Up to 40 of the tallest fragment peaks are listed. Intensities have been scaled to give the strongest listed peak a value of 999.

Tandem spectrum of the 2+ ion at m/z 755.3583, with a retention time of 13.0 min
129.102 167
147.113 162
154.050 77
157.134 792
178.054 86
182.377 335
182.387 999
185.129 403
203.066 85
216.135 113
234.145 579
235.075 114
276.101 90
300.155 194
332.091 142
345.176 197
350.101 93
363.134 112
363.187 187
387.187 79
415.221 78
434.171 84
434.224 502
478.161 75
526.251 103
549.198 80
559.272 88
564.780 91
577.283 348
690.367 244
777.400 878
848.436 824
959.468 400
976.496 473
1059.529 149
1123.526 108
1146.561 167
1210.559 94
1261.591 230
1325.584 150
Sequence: no peptide assigned
Precursor neutral mass: 1508.702 Da

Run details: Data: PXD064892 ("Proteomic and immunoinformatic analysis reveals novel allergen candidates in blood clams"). Enzyme used for proteolysis: trypsin. The instrument in this experiment was Orbitrap Exploris 240.